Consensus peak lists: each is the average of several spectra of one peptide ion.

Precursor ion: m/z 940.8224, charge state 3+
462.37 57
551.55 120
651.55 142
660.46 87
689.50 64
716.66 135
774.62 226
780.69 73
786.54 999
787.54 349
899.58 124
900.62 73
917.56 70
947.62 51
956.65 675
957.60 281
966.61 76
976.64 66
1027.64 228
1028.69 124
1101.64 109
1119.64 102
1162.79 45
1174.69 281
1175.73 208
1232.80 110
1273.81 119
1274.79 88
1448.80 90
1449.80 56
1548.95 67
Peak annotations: 689.50 (y6+) | 786.54 (y7+ +P) | 899.58 (y8+ +L) | 956.65 (y9+ +G) | 1027.64 (y10+ +A) | 1174.69 (y11+ +F) | 1273.81 (y12+ +V) | 462.37 (b4+) | 1119.64 (b11+) | 1232.80 (b12+ +I) | 660.46 (b13++ +S) | 1448.80 (b14+ +E) | 774.62 (b15++ +V) | 551.55 (b11-H2O++) | 651.55 (b13-H2O++) | 947.62 (a9+) | 787.54 (y7+ isotope) | 900.62 (y8+ isotope) | 1028.69 (y10+ isotope) | 1175.73 (y11+ isotope) | 1274.79 (y12+ isotope) | 1449.80 (b14+ isotope)
Suggested sequence: YAARPSDTLGSISEVVFAGLPSADQIR (very likely)
PTMs: none

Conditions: Origin (species): Zea mays. Fragmentation technique: HCD. Fragments were measured at unit resolution, so match them within 0.5 m/z.